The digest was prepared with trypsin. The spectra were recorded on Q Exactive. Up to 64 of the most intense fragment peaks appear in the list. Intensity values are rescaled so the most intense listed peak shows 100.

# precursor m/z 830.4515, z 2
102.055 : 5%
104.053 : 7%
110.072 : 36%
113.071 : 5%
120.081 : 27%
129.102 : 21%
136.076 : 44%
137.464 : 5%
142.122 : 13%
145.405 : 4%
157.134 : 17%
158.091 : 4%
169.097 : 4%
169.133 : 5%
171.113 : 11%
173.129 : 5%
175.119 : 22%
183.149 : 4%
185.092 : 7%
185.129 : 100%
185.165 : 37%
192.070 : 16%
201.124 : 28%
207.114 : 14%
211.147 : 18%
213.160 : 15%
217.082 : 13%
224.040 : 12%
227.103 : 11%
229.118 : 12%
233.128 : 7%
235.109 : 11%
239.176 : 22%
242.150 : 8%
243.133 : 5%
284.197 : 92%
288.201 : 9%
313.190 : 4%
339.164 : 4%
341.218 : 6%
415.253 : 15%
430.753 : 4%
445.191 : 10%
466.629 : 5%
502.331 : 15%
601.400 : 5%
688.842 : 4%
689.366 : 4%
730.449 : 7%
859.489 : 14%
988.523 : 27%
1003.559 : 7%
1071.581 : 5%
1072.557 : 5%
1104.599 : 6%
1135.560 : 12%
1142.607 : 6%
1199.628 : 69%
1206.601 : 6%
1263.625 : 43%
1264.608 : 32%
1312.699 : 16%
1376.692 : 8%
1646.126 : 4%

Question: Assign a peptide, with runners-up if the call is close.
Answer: LAVIGAM[Oxidation]EEEVTILR (high, 99%)

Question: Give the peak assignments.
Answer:
- 185.129: b2
- 284.197: b3
- 1199.628: y11-CH4SO
- 1263.625: y11
- 988.523: y8
- 175.119: y1
- 157.134: a2
- 1312.699: y12-CH4SO
- 502.331: y4
- 859.489: y7
- 1135.560: y9
- 288.201: y2
- 1376.692: y12
- 242.150: internal IGA
- 730.449: y6
- 104.053: immonium M
- 1142.607: y10-CH4SO
- 341.218: internal AVIG
- 1206.601: y10
- 102.055: immonium E
- 601.400: y5
- 158.091: y1-NH3

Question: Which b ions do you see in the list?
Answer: b2 and b3.

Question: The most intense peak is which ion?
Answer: The annotation at m/z 185.129 is b2, which stands for the first 2 residues (LA), charge 1+.